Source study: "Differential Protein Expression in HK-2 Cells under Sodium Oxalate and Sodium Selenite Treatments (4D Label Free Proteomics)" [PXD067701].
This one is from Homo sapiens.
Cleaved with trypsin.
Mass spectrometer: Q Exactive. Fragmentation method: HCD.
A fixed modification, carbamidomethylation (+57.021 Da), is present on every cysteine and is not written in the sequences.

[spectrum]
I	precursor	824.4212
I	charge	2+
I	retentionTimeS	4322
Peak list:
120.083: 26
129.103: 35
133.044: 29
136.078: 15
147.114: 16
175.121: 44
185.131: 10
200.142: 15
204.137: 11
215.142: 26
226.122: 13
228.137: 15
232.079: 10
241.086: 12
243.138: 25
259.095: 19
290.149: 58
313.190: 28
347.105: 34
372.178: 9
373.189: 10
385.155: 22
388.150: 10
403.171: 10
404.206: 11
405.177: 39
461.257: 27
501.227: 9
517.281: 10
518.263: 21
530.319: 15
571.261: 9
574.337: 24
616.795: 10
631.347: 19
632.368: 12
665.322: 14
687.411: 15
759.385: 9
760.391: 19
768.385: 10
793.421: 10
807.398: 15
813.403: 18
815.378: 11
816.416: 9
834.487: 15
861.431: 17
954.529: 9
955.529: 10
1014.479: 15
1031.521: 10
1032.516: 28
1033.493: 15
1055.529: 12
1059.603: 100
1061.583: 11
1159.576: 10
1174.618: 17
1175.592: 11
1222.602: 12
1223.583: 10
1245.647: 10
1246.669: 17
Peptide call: EICADPQFIIGGATR, very strong, 99%
Formula: C71H114N20O23S
Theoretical neutral mass: 1646.8086 Da
Precursor error: +11.6 ppm
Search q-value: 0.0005
Taxon: Homo sapiens
Ions assigned: 120.083 (imm F) | 133.044 (imm C(cam)) | 175.121 (y1) | 215.142 (a2) | 228.137 (internal IGG) | 243.138 (b2) | 347.105 (internal CAD) | 373.189 (internal PQF) | 385.155 (b3-H2O) | 403.171 (b3) | 461.257 (y5) | 574.337 (y6) | 687.411 (y7) | 834.487 (y8) | 1059.603 (y10) | 1174.618 (y11) | 1245.647 (y12)